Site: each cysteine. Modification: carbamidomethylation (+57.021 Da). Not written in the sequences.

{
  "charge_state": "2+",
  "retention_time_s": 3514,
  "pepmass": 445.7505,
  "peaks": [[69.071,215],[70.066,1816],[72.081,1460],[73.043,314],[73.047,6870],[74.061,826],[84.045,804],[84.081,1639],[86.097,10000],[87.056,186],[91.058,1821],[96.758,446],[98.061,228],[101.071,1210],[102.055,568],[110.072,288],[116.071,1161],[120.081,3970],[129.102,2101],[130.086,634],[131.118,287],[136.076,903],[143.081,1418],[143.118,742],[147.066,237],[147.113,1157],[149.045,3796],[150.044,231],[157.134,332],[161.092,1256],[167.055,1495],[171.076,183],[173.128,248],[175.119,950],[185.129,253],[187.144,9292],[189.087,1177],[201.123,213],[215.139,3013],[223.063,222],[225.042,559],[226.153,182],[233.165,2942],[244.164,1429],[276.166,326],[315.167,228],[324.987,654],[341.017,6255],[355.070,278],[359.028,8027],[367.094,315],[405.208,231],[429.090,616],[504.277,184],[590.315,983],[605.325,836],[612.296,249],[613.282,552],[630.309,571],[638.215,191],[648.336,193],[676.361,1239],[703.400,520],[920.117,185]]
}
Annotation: 175.119 y1 +R; 276.166 y2 +T; 405.208 y3 +E; 504.277 y4 +V; 605.325 y5 +T; 676.361 y6 +A; 215.139 b2 +TL; 74.061 a1; 187.144 a2; 72.081 imm. V; 84.045 imm. E-H2O; 86.097 imm. L/I; 102.055 imm. E
Best candidate: TLATVETR [0.99]
Theoretical neutral mass: 889.4869 Da
Mass error: -0.5 ppm
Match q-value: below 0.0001
Protein: TATA-binding protein interacting (TIP20) domain-containing protein (TRIADDRAFT_51005, B3SA82)
Precursor neutral mass: 889.486 Da

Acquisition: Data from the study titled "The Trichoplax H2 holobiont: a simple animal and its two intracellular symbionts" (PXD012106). Organism of origin: Trichoplax sp. H2. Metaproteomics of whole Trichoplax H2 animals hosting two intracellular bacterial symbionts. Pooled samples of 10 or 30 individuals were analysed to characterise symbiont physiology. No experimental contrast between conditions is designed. Recorded for this sample: material: whole animals. Enzyme used for proteolysis: trypsin. For these measurements the instrument was Q Exactive and fragmentation was done by HCD.